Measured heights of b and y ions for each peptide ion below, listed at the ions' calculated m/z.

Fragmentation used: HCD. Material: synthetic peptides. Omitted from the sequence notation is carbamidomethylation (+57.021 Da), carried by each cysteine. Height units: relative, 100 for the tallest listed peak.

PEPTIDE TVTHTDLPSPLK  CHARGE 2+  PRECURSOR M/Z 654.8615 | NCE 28
147.113 = 22 <y1>; 201.123 = 27 <b2>; 260.197 = 4 <y2>; 302.171 = 7 <b3>; 357.250 = 29 <y3>;
439.230 = 13 <b4>; 444.282 = 4 <y4>; 476.740 = 2 <b9++>; 504.280 = 49 <y9++>; 525.267 = 2 <b10++>;
540.278 = 9 <b5>; 541.334 = 21 <y5>; 554.803 = 100 <y10++>; 604.338 = 7 <y11++>; 654.419 = 16 <y6>;
768.389 = 21 <b7>; 769.445 = 18 <y7>; 865.441 = 2 <b8>; 870.493 = 44 <y8>; 952.473 = 15 <b9>;
1007.552 = 19 <y9>; 1108.600 = 34 <y10>; 1162.610 = 10 <b11>

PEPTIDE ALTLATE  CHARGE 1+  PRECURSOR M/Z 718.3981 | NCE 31
148.060 = 7 <y1>; 185.128 = 25 <b2>; 249.108 = 25 <y2>; 286.176 = 100 <b3>; 320.145 = 7 <y3>;
399.260 = 17 <b4>; 470.297 = 12 <b5>; 571.345 = 3 <b6>

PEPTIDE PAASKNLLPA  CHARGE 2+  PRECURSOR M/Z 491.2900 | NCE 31
169.097 = 11 <b2>; 187.108 = 100 <y2>; 228.134 = 2 <b5++>; 240.134 = 5 <b3>; 327.166 = 3 <b4>;
341.698 = 5 <b7++>; 455.261 = 5 <b5>; 569.304 = 5 <b6>; 682.388 = 17 <b7>; 795.472 = 27 <b8>;
813.483 = 2 <y8>

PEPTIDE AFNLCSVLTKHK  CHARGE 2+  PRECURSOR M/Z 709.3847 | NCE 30
147.113 = 20 <y1>; 219.113 = 33 <b2>; 284.172 = 33 <y2>; 333.156 = 73 <b3>; 412.267 = 13 <y3>;
446.240 = 20 <b4>; 486.768 = 7 <y8++>; 513.314 = 20 <y4>; 543.310 = 13 <y9++>; 600.332 = 53 <y10++>;
626.398 = 27 <y5>; 673.866 = 27 <y11++>; 725.467 = 13 <y6>; 812.499 = 53 <y7>; 972.530 = 100 <y8>;
1085.614 = 27 <y9>; 1199.656 = 27 <y10>